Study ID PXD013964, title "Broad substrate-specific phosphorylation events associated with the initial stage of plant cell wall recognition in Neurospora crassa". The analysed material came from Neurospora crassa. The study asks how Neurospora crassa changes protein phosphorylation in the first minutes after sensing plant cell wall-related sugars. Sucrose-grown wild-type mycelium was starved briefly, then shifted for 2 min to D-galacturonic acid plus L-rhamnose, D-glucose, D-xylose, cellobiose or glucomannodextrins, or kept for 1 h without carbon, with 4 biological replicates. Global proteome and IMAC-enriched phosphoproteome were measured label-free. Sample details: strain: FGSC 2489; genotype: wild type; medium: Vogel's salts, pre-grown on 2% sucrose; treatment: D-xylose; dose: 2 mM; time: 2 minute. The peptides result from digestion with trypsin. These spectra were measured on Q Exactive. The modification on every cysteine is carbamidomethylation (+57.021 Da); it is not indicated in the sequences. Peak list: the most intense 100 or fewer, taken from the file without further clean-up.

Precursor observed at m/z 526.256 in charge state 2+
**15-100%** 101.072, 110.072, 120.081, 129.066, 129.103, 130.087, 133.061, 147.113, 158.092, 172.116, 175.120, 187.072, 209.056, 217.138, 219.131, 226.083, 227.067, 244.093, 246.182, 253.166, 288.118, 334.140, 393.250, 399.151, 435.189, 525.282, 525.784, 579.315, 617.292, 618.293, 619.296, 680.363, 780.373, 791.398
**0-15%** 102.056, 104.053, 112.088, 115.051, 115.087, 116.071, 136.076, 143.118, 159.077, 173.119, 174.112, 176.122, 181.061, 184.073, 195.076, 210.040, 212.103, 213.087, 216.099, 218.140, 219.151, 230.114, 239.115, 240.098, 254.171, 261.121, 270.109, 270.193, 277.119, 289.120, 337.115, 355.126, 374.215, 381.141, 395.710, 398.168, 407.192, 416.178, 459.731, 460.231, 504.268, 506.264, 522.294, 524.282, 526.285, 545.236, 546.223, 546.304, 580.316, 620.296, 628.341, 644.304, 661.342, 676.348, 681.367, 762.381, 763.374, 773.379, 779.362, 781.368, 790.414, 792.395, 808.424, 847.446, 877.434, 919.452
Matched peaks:
147.113,y1
246.182,y2
393.250,y3
522.294,y4
579.315,y5
680.363,y6
808.424,y7
244.093,b2
129.103,y1-H2O
130.087,y1-NH3
790.414,y7-H2O
791.398,y7-NH3
395.710,y7-H2O++
919.452,y8-NH3
460.231,y8-NH3++
226.083,b2-H2O
227.067,b2-NH3
355.126,b3-NH3
216.099,a2
270.109,internal TGE-H2O
288.118,internal TGE
334.140,internal GEF
416.178,internal QTGE
435.189,internal TGEF
101.072,immonium Q
102.056,immonium E
120.081,immonium F
289.120,internal TGE M+1
580.316,y5 M+1
681.367,y6 M+1
792.395,y7-NH3 M+1
Suggested sequence: DQQTGEFVK
Confidence in the match: 0.99
Mods: none; Theoretical neutral mass: 1050.4982 Da; Share of listed intensity explained: 39%; Cleavages seen: 7 of 8; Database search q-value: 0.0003; From protein: 60S ribosomal protein L13 (un-25, Q7S709); Protein positions: 141-149; Stretches of unproven order: D1-Q2